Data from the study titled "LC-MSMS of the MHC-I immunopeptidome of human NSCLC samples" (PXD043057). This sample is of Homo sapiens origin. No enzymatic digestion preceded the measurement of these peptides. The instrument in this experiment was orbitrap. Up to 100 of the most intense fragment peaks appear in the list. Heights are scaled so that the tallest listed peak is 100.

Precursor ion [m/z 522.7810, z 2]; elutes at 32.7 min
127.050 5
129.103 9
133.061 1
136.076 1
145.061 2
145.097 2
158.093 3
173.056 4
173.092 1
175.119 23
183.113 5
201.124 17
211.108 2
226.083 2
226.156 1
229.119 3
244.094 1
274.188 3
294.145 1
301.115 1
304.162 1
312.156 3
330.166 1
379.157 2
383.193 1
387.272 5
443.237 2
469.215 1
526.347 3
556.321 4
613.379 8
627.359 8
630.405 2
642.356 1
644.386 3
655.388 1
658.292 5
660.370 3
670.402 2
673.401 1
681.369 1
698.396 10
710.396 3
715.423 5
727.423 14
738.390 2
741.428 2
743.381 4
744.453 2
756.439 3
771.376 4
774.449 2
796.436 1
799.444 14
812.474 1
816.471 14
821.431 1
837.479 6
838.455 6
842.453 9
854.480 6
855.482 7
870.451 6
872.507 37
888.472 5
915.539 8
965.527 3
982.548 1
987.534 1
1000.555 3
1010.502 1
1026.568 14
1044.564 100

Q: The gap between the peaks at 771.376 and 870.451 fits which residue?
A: Peak-to-peak difference 99.075; matches valine (V), residue mass 99.068.

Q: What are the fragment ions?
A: 145.06 is a2; 158.09 is y1-17; 173.06 is b2; 175.12 is y1; 274.19 is y2; 301.12 is b3; 387.27 is y3; 526.35 is y4-17; 613.38 is y5-17; 630.41 is y5; 658.29 is b6; 727.42 is y6-17; 743.38 is a7; 744.45 is y6; 771.38 is b7; 842.45 is a8; 855.48 is y7-17; 870.45 is b8; 872.51 is y7; 987.53 is y8; 1044.56 is prec

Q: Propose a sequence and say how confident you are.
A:
1) GDQNSRLVR [0.99]